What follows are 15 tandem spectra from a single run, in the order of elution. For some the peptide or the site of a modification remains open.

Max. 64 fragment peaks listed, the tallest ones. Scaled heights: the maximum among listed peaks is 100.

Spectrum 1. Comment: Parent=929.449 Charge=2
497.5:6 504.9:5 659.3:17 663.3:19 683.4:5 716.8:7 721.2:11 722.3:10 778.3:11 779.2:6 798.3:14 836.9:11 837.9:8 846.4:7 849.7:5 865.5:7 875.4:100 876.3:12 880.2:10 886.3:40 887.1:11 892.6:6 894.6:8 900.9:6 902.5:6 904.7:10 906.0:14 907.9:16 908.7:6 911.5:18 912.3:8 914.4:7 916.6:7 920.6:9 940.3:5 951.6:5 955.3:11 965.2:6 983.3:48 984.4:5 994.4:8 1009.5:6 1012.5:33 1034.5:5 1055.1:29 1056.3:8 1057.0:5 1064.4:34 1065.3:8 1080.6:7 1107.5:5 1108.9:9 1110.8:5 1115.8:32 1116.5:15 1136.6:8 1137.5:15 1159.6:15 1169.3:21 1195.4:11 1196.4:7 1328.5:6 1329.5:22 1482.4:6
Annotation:
663.3 y4
778.3 y5 +D
875.4 y6 +P
1012.5 y7 +H
1159.6 y8 +F
659.3 y10^2+ +SA
716.8 y11^2+ +D
798.3 y12^2+ +Y
846.4 b7
983.3 b8 +H
1195.4 b10 +PD
1482.4 b13 +TGE
994.4 y7-18
955.3 a8
920.6 precursor-18^2+
779.2 y5 isotope
876.3 y6 isotope
984.4 b8 isotope
1196.4 b10 isotope
Ranked matches:
  YVYDSAFHPDTGEK[+229.1629] [near certain]
Chemical formula: C82[13C]4H121N18[15N]O27 | Theoretical neutral mass: 1856.8784 Da | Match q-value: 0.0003 | Residues the ladder does not order: Y1-V2, S5-A6, T11-E13

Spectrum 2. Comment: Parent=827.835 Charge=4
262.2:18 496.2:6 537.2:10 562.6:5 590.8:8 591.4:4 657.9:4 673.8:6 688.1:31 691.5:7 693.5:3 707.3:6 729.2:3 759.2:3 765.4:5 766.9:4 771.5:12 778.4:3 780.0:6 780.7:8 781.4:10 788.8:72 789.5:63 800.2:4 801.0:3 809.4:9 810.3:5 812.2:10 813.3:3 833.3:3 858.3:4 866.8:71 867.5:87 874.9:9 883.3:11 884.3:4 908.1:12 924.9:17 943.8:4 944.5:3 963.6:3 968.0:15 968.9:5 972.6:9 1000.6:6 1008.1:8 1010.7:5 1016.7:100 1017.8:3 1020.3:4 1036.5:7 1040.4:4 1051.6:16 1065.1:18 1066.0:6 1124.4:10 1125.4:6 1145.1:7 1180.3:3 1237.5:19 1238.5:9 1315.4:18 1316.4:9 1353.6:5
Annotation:
262.2 y2 +SR
537.2 y4 +C[+57.0215]D
812.2 y6 +C[+57.0215]D
883.3 y7 +A
1020.3 y8 +H
1180.3 y9 +C[+57.0215]
590.8 y9^2+
788.8 y13^2+
874.9 y15^2+ +GD
968.0 y16^2+ +W
1036.5 y17^2+ +H
707.3 b4
1124.4 b7 +C[+57.0215]QE
1237.5 b8 +L
688.1 b9^2+ +H
866.8 b12^2+ +WGD
1000.6 b15^2+ +PGL
1065.1 b16^2+ +Q[+0.9840]
1145.1 b17^2+ +C[+57.0215]
924.9 b21^3+
1016.7 b23^3+ +C[+57.0215]D
780.7 b10^2+ or y13-17^2+
809.4 b11^2+ or b18^3+
813.3 y6 isotope
884.3 y7 isotope
1125.4 b7 isotope
1238.5 b8 isotope
Ranked matches:
  [+229.1629]-TC[+57.0215]SEC[+57.0215]QELHWGDPGLQ[+0.9840]C[+57.0215]HAC[+57.0215]DC[+57.0215]DSR [very likely]
Chemical formula: C128[13C]4H199N40[15N]O49S5 | Theoretical neutral mass: 3307.3048 Da | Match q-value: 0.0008 | Residues the ladder does not order: T1-E4, C5-E7, G11-D12, P13-L15, C20-D21, C22-D23, S24-R25

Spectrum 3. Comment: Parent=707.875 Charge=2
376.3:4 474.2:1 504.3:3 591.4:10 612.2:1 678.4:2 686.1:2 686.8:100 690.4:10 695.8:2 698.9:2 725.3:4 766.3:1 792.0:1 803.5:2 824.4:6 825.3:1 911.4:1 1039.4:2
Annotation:
376.3 y1 +K[+229.1629]
504.3 y2 +Q
591.4 y3 +S
690.4 y4 +V
803.5 y5 +I
612.2 b5
725.3 b6 +I
824.4 b7 +V
911.4 b8 +S
1039.4 b9 +Q
698.9 precursor-18^2+
825.3 b7 isotope
Ranked matches:
  FYDDAIVSQK[+229.1629] [near certain]
Chemical formula: C62[13C]4H100N13[15N]O20 | Theoretical neutral mass: 1413.7343 Da | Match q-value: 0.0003 | Residues the ladder does not order: F1-A5

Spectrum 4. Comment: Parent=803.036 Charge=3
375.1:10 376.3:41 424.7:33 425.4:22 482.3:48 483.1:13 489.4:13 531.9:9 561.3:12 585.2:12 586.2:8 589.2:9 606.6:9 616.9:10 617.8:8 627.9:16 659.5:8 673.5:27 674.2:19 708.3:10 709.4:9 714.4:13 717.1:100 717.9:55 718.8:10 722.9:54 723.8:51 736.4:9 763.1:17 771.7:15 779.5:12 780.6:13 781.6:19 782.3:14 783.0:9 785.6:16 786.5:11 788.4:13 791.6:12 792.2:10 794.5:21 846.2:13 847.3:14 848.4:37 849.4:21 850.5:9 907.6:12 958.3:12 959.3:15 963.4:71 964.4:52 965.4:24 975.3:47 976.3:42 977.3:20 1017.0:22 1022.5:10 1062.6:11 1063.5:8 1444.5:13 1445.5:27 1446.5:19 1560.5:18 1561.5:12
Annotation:
376.3 y1 +K[+229.1629]
489.4 y2 +I
848.4 y5 +PDM[+15.9949]
424.7 y5^2+
963.4 y6 +D
482.3 y6^2+
1062.6 y7 +V
531.9 y7^2+
717.1 y10^2+ +PC[+57.0215]L
781.6 y11^2+ +E
846.2 b6
975.3 b7 +E
616.9 b9^2+ +PC[+57.0215]
673.5 b10^2+ +L
1444.5 b11 +V
722.9 b11^2+
585.2 b4-18
958.3 b7-17
849.4 y5 isotope
964.4 y6 isotope
1063.5 y7 isotope
Ranked matches:
  QWQC[+57.0215]DQEPC[+57.0215]LVDPDM[+15.9949]IK[+229.1629] [likely]
  QWQC[+57.0215]DQEPC[+57.0215]LVDP[+15.9949]DMIK[+229.1629] [long shot]
The peaks do not settle the modification site.

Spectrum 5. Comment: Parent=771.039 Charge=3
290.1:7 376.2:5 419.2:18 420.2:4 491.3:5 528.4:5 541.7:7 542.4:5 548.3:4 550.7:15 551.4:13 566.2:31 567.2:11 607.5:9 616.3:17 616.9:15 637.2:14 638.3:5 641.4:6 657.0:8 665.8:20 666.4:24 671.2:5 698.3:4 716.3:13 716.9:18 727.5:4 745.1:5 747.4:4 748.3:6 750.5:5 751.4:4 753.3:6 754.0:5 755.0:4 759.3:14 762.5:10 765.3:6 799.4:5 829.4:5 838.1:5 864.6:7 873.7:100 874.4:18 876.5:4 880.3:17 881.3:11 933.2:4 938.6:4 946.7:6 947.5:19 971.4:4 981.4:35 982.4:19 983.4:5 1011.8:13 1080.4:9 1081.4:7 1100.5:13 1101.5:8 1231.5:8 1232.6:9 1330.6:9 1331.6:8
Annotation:
290.1 y2 +DR
419.2 y3 +E
566.2 y4 +F
637.2 y5 +A
880.3 y7 +DQ
981.4 y8 +T
491.3 y8^2+
1080.4 y9 +V
528.4 b3 +[+229.1629]-IAN
641.4 b4 +L
698.3 b5 +G
799.4 b6 +T
971.4 b8 +GD
1100.5 b9 +E
550.7 b9^2+
1231.5 b10 +M
616.3 b10^2+
1330.6 b11 +V
665.8 b11^2+
716.3 b12^2+ +T
838.1 b14^2+ +DQ
873.7 b15^2+ +A
947.5 b16^2+ +F
1011.8 b17^2+ +E
548.3 y4-18
747.4 y6-18
607.5 b10-18^2+
420.2 y3 isotope
567.2 y4 isotope
638.3 y5 isotope
881.3 y7 isotope
982.4 y8 isotope
1081.4 y9 isotope
1101.5 b9 isotope
1331.6 b11 isotope
Ranked matches:
  [+229.1629]-IANLGTGDEMVTDQAFEDR [near certain]
Chemical formula: C94[13C]4H156N25[15N]O36S | Theoretical neutral mass: 2310.1001 Da | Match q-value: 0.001 | Residues the ladder does not order: I1-N3, G7-D8, D13-Q14, D18-R19

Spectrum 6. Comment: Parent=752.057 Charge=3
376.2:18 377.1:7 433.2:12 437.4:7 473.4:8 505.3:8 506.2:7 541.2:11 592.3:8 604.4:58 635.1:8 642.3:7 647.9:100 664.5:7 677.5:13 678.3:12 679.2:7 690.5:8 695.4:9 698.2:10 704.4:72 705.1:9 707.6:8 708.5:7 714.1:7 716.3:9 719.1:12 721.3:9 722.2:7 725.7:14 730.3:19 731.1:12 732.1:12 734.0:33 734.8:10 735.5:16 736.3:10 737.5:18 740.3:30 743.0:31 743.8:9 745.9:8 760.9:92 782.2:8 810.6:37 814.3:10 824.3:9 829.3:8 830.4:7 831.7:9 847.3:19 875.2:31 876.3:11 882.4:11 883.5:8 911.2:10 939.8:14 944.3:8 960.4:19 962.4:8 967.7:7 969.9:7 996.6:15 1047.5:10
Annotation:
376.2 y1 +K[+229.1629]
604.4 y8^2+
647.9 y9^2+ +S
704.4 y10^2+ +I
760.9 y11^2+ +L
810.6 y12^2+ +V
875.2 y13^2+ +E
996.6 y16^2+ +GGE
635.1 b6
847.3 b8 +VL
960.4 b9 +I
1047.5 b10 +S
716.3 b7-18
829.3 b8-18
939.8 b17^2+ or y14^2+
Ranked matches:
  FDGGEEVLISGEFNDLRK[+229.1629] [near certain]
Chemical formula: C97[13C]4H157N24[15N]O33 | Theoretical neutral mass: 2253.1480 Da | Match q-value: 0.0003 | Residues the ladder does not order: F1-D2, G3-E5, G11-R17

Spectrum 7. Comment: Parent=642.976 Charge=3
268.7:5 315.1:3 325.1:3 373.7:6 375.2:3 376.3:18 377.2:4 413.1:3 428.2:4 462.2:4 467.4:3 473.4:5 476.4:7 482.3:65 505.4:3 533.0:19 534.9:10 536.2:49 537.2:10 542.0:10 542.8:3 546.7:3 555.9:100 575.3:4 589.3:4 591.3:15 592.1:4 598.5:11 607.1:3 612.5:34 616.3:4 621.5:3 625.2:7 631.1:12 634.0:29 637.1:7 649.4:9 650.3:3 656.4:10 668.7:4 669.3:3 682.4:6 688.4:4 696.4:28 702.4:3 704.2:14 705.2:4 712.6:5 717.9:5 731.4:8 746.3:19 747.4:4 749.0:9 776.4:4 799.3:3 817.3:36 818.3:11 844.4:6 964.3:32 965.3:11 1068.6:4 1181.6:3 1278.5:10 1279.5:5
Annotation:
376.3 y1 +K[+229.1629]
536.2 y2 +C[+57.0215]
268.7 y2^2+
649.4 y3 +I
325.1 y3^2+
555.9 y7^2+
612.5 y8^2+ +L
749.0 y10^2+ +C[+57.0215]L
591.3 b5
704.2 b6 +L
817.3 b7 +L
964.3 b8 +F
575.3 b10^2+ +GQ
1278.5 b11 +E
696.4 b12^2+ +I
776.4 b13^2+ +C[+57.0215]
413.1 b4-18
799.3 b7-18
482.3 y6^2+ or b8^2+
377.2 y1 isotope
537.2 y2 isotope
592.1 b5 isotope
650.3 y3 isotope
705.2 b6 isotope
818.3 b7 isotope
965.3 b8 isotope
1279.5 b11 isotope
Ranked matches:
  DADEC[+57.0215]LLFGQEIC[+57.0215]K[+229.1629] [near certain]
Chemical formula: C79[13C]4H132N19[15N]O28S2 | Theoretical neutral mass: 1925.9066 Da | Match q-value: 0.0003 | Residues the ladder does not order: D1-E4, G9-Q10

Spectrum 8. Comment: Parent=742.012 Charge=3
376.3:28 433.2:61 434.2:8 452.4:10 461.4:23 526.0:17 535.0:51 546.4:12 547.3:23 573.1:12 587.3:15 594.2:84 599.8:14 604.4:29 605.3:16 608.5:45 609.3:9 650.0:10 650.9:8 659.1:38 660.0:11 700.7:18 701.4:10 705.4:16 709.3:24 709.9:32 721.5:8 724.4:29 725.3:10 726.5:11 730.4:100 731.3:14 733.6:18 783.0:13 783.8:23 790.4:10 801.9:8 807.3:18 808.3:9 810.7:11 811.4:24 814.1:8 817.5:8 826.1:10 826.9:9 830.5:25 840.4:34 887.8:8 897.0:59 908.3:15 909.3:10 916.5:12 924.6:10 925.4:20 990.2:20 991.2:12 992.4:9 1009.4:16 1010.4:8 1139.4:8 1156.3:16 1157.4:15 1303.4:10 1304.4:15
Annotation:
376.3 y1 +K[+229.1629]
433.2 y2 +G
547.3 y3 +N
604.4 y4 +G
705.4 y5 +T
461.4 y7^2+ +SE
535.0 y8^2+ +F
608.5 y9^2+ +F
659.1 y10^2+ +T
709.3 y11^2+ +T
783.0 y12^2+ +F
573.1 b5
807.3 b7 +SF
908.3 b8 +T
1009.4 b9 +T
1303.4 b11 +FF
801.9 b14-18^2+
830.5 b15-18^2+
434.2 y2 isotope
808.3 b7 isotope
909.3 b8 isotope
1010.4 b9 isotope
Ranked matches:
  INDDDSFTTFFSETGNGK[+229.1629] [near certain]
Chemical formula: C94[13C]4H143N22[15N]O36 | Theoretical neutral mass: 2223.0171 Da | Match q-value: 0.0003 | Residues the ladder does not order: I1-D5, S12-E13

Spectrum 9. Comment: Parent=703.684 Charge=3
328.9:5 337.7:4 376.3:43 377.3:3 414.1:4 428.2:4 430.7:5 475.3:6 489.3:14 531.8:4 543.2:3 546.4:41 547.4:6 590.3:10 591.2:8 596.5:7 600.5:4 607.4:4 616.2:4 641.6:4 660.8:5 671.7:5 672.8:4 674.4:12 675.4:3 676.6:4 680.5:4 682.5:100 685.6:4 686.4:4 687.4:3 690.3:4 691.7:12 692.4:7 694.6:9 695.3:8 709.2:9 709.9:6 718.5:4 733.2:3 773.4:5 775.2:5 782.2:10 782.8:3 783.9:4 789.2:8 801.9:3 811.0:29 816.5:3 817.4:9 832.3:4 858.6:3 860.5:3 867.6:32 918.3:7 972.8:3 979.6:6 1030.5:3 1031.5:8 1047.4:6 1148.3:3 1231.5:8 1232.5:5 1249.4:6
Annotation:
376.3 y1 +K[+229.1629]
489.3 y2 +L
546.4 y3 +G
674.4 y4 +Q
337.7 y4^2+
860.5 y5 +W
430.7 y5^2+
531.8 y7^2+ +TT
596.5 y8^2+ +E
660.8 y9^2+ +E
783.9 y11^2+ +M[+15.9949]V
543.2 b5
690.3 b6 +M[+15.9949]
789.2 b7 +V
918.3 b8 +E
1047.4 b9 +E
1249.4 b11 +TT
782.2 b13^2+ +WQ
811.0 b14^2+ +G
867.6 b15^2+ +L
1231.5 b11-18
709.2 b12-18^2+
377.3 y1 isotope
547.4 y3 isotope
675.4 y4 isotope
1232.5 b11-18 isotope
Ranked matches:
  NDALEM[+15.9949]VEETTWQGLK[+229.1629] [near certain]
Chemical formula: C88[13C]4H146N21[15N]O32S | Theoretical neutral mass: 2108.0299 Da | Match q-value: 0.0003 | Residues the ladder does not order: N1-E5

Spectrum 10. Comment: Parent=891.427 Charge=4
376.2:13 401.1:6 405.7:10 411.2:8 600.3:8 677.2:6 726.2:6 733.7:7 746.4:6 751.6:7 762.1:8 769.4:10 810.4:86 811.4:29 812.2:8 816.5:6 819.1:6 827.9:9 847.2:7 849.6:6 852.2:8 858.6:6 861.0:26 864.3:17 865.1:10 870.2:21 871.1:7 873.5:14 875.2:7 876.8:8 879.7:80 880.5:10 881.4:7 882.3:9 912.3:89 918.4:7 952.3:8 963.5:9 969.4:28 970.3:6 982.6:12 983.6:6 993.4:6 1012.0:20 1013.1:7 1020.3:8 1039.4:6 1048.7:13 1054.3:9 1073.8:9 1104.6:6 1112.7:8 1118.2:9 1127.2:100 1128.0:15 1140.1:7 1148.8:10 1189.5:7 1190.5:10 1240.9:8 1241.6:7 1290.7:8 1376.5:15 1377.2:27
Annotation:
401.1 y3 +PER
600.3 y5 +AQ
810.4 y7 +PL
982.6 y9 +TA
1048.7 y19^2+
952.3 y27^3+
769.4 b13^2+
969.4 b16^2+ +DER
1127.2 b19^2+ +PAF
1240.9 b21^2+ +PM
1290.7 b22^2+ +V
1118.2 b19-18^2+
811.4 y7 isotope
983.6 y9 isotope
Ranked matches:
  [+229.1629]-AYEDTADDGGELADERPAFPMVTAPLAQPER picked at isotope +1 [toss-up]

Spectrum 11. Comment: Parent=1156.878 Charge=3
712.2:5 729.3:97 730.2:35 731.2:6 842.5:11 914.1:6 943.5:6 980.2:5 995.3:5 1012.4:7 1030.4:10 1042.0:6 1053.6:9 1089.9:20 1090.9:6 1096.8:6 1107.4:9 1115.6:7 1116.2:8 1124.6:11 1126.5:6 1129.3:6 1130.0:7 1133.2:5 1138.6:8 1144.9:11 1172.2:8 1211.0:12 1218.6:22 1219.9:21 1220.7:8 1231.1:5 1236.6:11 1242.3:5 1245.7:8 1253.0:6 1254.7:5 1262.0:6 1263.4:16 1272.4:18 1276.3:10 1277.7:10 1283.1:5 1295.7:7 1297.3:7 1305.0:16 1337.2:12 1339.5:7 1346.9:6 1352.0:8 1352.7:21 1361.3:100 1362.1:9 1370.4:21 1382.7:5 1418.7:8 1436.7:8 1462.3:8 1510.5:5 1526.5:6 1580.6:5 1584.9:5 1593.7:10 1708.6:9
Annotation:
729.3 y6
842.5 y7 +L
943.5 y8 +T
1030.4 y9 +S
1272.4 y11 +NQ
1593.7 b12
1708.6 b13 +D
1042.0 b17^2+
1219.9 b20^2+ +INQ
1263.4 b21^2+ +S
1370.4 b23^2+ +TL
1418.7 b24^2+ +P
1462.3 b25^2+ +S
712.2 y6-17
1012.4 y9-18
1361.3 b23-18^2+
1218.6 b9 or y22^2+
730.2 y6 isotope
Ranked matches:
  [+229.1629]-TPDDFLNSVDEMDTGDTINQSTLPSQQNR picked at isotope +1 [very likely]
Chemical formula: C140[13C]4H228N39[15N]O57S | Theoretical neutral mass: 3466.5997 Da | Residues the ladder does not order: T1-M12, T14-T17, N19-Q20, Q26-R29

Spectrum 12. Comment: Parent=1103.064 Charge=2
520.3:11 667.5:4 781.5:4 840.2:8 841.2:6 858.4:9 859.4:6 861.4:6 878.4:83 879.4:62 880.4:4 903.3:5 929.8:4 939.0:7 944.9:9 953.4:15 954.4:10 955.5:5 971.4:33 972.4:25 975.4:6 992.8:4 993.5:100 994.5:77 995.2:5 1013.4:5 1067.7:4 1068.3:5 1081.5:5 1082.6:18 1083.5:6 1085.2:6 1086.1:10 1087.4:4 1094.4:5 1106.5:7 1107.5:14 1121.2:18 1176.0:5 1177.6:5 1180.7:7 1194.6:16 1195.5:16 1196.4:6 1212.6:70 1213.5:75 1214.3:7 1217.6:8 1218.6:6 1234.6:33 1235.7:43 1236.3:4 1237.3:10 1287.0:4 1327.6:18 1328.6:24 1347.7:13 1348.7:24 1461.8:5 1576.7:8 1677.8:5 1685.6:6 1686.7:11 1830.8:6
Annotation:
520.3 y3 +GSK[+229.1629]
667.5 y4 +F
781.5 y5 +N
878.4 y6 +P
993.5 y7 +D
1106.5 y8 +I
1234.6 y9 +Q
1347.7 y10 +L
858.4 b8
971.4 b9 +L
1212.6 b11 +QI
1327.6 b12 +D
1685.6 b15 +PNF
861.4 y6-17
975.4 y7-18
1217.6 y9-17
840.2 b8-18
953.4 b9-18
1081.5 b10-18
1194.6 b11-18
1195.5 b11-17
972.4 b9 isotope
994.5 y7 isotope
1196.4 b11-17 isotope
1218.6 y9-17 isotope
Ranked matches:
  DDVAQTDLLQIDPNFGSK[+229.1629] [near certain]
Chemical formula: C93[13C]4H154N23[15N]O34 | Theoretical neutral mass: 2204.1164 Da | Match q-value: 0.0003 | Residues the ladder does not order: D1-L8, G16-K18

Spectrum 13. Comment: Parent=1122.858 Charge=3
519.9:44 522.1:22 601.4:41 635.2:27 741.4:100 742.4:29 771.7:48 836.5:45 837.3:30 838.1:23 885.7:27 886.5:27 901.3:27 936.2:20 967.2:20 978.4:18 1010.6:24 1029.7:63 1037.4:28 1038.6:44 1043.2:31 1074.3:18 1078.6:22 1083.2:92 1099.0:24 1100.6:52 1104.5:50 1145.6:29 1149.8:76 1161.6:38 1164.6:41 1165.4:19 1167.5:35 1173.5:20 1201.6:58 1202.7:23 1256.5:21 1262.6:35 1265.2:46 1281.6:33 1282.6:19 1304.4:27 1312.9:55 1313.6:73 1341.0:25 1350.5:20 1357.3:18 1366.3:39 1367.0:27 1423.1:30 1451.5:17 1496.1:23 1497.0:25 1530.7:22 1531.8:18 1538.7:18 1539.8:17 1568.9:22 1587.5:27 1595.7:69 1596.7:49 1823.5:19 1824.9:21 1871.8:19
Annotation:
635.2 y5
837.3 y7 +SD
1037.4 y9 +AE
1281.6 y11 +DE
1538.7 y13 +QE
1595.7 y14 +G
1083.2 y19^2+
1164.6 y20^2+ +Y
1312.9 y22^2+ +C[+57.0215]H
741.4 b5
1038.6 b7 +C[+57.0215]H
519.9 b7^2+
1201.6 b8 +Y
601.4 b8^2+
836.5 b12^2+
885.7 b13^2+ +V
978.4 b15^2+ +GQ
1043.2 b16^2+ +E
1100.6 b17^2+ +D
1265.2 b20^2+ +EAE
1366.3 b22^2+ +SD
1423.1 b23^2+ +I
1496.1 b24^2+ +F
1357.3 b22-18^2+
1530.7 b25-18^2+
742.4 b5 isotope
1202.7 b8 isotope
1282.6 y11 isotope
1596.7 y14 isotope
Ranked matches:
  [+229.1629]-ALVLDC[+57.0215]HYPEDEVGQEDEAESDIFSIR picked at isotope +1 [likely]
  [+229.1629]-ALVLDC[+57.0215]HYPEDEVGQ[+0.9840]EDEAESDIFSIR [long shot]

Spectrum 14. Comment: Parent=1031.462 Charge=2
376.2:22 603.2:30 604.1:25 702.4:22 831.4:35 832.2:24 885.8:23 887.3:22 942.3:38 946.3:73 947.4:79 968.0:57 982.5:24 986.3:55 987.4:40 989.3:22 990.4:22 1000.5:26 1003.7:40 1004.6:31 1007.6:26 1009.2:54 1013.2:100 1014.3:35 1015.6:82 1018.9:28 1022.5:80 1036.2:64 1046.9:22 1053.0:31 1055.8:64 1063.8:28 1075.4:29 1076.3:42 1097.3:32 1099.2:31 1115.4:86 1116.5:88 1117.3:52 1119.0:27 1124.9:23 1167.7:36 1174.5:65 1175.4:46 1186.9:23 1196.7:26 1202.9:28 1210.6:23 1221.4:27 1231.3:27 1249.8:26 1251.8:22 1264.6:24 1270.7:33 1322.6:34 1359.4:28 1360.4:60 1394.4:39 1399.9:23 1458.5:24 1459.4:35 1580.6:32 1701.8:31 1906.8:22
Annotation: -
Ranked matches: no peptide assigned

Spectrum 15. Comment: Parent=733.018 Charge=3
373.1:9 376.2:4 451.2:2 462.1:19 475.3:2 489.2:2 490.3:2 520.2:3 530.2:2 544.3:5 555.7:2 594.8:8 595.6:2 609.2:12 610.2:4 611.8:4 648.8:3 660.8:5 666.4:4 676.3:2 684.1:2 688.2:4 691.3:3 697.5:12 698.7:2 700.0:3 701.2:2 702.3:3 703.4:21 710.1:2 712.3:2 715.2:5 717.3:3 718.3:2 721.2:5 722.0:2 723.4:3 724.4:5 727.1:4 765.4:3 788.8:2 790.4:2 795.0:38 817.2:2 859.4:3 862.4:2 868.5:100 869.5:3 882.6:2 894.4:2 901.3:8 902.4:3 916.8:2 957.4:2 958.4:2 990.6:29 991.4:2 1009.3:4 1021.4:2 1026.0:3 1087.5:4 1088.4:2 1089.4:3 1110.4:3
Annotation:
462.1 y4
609.2 y5 +F
765.4 y6 +R
1009.3 y8 +DE
1110.4 y9 +T
555.7 y9^2+
648.8 y10^2+ +W
901.3 b6
1087.5 b7 +W
594.8 b8^2+ +T
795.0 b11^2+ +DER
868.5 b12^2+ +F
990.6 b14^2+ +PF
610.2 y5 isotope
902.4 b6 isotope
1088.4 b7 isotope
Ranked matches:
  [+229.1629]-DQLDEAWTDERFPFQA [near certain]
Chemical formula: C96[13C]4H142N23[15N]O32 | Theoretical neutral mass: 2196.0327 Da | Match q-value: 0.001 | Residues the ladder does not order: D1-A6, D9-E10, P13-F14, Q15-A16

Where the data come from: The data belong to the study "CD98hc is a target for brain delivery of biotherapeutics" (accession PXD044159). Source organism: Homo sapiens. The study engineers an Fc-based transport vehicle binding CD98hc (SLC3A2) to carry antibodies across the blood-brain barrier, and characterises its kinetics and biodistribution in knock-in mice and cynomolgus monkeys. These runs are TMT-multiplexed proteomics of isolated brain vessels (capillaries), likely used to profile membrane transporter targets such as CD98hc at the blood-brain barrier. The runs are two TMT sets, each split into 8 high-pH fractions. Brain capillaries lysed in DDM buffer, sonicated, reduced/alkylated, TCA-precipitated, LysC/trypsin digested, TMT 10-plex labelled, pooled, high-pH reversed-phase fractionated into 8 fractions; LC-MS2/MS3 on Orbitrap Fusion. The enzyme used for digestion was trypsin. The spectra come from Orbitrap Fusion, and fragmentation was by CID. Fragment tolerance: 0.5 m/z.